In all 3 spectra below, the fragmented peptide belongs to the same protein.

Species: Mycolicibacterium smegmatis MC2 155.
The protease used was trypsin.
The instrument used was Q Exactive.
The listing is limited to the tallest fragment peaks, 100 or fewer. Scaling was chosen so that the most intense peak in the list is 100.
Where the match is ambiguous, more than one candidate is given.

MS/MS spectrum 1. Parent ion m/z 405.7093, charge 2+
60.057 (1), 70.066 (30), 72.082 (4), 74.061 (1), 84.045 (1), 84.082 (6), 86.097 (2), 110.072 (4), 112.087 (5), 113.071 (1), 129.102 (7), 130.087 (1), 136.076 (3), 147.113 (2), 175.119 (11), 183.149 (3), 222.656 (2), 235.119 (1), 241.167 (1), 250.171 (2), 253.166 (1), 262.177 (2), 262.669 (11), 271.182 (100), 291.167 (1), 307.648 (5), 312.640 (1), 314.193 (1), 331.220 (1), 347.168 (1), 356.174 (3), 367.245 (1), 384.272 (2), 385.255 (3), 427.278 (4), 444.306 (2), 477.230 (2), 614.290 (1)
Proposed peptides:
* VPHGESGK: 0.99
Fragment assignments: 70.07 Imm-P; 129.10 y(1)-H2O+; 84.08 Imm-K-NH3; 307.65 y(6)++; 110.07 Imm-H; 72.08 Imm-V; 356.17 y(7)++; 477.23 y(5)+; 147.11 y(1)+; 130.09 y(1)-NH3+; 614.29 y(6)+; 291.17 y(3)+; 84.05 Imm-E-H2O; 347.17 y(7)-H2O++

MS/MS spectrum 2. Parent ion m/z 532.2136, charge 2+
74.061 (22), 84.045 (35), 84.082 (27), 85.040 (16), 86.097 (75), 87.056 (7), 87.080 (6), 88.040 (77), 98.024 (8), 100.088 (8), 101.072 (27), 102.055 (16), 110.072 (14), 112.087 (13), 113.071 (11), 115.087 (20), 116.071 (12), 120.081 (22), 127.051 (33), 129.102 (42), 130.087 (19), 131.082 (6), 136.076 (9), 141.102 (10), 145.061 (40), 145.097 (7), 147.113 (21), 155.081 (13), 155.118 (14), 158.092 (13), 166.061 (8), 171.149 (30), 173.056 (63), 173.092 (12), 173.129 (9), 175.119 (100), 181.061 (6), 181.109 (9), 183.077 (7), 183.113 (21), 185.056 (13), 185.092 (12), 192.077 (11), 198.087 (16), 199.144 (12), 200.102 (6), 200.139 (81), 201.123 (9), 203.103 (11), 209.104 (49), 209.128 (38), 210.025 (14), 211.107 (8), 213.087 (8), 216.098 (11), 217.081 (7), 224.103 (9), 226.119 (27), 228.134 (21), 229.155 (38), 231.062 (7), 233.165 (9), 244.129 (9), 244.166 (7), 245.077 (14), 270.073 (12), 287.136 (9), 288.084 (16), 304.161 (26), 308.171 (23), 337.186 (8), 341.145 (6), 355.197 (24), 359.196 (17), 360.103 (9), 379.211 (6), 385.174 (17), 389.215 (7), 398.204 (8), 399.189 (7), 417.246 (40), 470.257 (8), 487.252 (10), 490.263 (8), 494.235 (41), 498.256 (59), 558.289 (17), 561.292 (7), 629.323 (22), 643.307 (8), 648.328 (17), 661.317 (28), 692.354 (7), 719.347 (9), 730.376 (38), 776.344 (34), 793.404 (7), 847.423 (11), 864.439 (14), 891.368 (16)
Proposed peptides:
* DGDDEDLER: 0.99
Fragment assignments: 175.12 y(1)+; 88.04 a(1)+; 86.10 Imm-L/I; 173.06 b(2)+; 417.25 y(3)+; 145.06 a(2)+; 84.05 Imm-E-H2O; 776.34 y(6)+; 661.32 y(5)+; 304.16 y(2)+; 288.08 b(3)+; 102.06 Imm-E; 891.37 y(7)+; 112.09 Imm-R-NH3; 158.09 y(1)-NH3+; 270.07 b(3)-H2O+; 287.14 y(2)-NH3+; 360.10 int DDE; 643.31 y(5)-H2O+

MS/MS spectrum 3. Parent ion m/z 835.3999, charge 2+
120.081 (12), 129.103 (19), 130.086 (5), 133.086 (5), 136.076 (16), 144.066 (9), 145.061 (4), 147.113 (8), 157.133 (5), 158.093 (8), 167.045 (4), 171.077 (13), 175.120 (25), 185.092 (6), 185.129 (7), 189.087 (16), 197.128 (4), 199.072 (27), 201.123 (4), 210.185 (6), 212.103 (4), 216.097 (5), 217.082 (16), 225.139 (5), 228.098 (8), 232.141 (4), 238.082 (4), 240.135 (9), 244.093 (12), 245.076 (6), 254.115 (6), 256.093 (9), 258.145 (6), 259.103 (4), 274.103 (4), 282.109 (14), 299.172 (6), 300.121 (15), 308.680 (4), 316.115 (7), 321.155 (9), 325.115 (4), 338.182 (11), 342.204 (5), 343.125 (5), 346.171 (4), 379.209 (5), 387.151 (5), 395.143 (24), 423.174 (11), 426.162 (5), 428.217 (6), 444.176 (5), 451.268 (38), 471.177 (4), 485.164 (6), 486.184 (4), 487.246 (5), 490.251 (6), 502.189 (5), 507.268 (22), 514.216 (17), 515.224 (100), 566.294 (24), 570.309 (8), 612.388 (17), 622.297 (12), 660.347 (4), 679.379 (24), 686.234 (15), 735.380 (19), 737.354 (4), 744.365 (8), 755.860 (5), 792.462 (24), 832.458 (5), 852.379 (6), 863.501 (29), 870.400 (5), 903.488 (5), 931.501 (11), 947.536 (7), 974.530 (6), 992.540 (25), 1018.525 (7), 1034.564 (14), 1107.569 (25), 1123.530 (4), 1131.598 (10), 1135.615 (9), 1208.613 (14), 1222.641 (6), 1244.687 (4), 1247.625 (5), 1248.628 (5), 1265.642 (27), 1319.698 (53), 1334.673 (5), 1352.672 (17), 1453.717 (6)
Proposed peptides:
* DTTSGTDEALLDIYR: 0.99
Fragment assignments: 451.27 y(3)+; 863.50 y(7)+; 1265.64 y(11)+; 199.07 b(2)-H2O+; 1107.57 y(9)+; 175.12 y(1)+; 992.54 y(8)+; 566.29 y(4)+; 792.46 y(6)+; 679.38 y(5)+; 1352.67 y(12)+; 189.09 a(2)+; 217.08 b(2)+; 136.08 Imm-Y; 300.12 b(3)-H2O+; 1208.61 y(10)+; 338.18 y(2)+; 256.09 int GTD-H2O; 321.16 y(2)-NH3+; 158.09 y(1)-NH3+; 316.12 int DEA; 1453.72 y(13)+; 974.53 y(8)-H2O+; 1248.63 y(11)-H2O+ isotope; 387.15 b(4)-H2O+; 1247.63 y(11)-H2O+; 342.20 int LLD; 444.18 b(5)-H2O+; 274.10 int GTD

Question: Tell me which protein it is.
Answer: DNA-directed RNA polymerase subunit beta (rpoB, P60281).

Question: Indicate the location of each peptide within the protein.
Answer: DTTSGTDEALLDIYR (256-270), VPHGESGK (830-837), DGDDEDLER (1140-1148).

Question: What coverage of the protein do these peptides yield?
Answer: 3% of the sequence (32 out of 1169 residues).